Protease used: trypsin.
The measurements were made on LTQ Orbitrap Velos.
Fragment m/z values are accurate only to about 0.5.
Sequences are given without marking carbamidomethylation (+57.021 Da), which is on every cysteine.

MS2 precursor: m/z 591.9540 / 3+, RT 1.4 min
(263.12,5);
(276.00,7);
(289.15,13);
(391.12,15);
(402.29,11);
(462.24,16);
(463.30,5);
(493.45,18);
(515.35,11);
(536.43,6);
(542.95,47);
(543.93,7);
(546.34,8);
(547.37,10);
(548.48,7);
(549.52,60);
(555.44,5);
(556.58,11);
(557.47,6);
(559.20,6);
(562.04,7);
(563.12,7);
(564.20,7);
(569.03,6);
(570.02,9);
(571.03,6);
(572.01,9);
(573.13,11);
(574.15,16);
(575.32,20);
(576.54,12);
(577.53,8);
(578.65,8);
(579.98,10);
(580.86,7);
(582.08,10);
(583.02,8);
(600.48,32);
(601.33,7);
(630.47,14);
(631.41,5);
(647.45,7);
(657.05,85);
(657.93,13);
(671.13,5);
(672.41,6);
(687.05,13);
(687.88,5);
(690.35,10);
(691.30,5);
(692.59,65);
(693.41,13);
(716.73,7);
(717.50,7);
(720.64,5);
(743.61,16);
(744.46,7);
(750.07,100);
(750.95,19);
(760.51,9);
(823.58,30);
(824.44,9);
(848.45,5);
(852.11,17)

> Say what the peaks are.
289.15 [y3 +GGR]; 402.29 [y4 +L]; 515.35 [y5 +L]; 717.50 [y7 +SD]; 848.45 [y8 +M]; 493.45 [y9++ +H]; 542.95 [y10++ +V]; 600.48 [y11++ +D]; 657.05 [y12++ +I]; 692.59 [y13++ +A]; 750.07 [y14++ +D]; 823.58 [y15++ +F]; 549.52 [y15+++]; 852.11 [y16++ +G]; 391.12 [b4]; 462.24 [b5 +A]; 575.32 [b6 +I]; 690.35 [b7 +D]; 573.13 [b11++]; 687.05 [b13++ +DL]; 743.61 [b14++ +L]; 672.41 [b7-H2O]; 547.37 [a6]; 630.47 [y6 or b12++]; 463.30 [b5 13C]; 691.30 [b7 13C]

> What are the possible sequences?
1. AGFDAIDVHMSDLLGGR: firm

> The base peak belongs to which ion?
m/z 750.07: y14++, the last 14 residues (DAIDVHMSDLLGGR), charge 2+.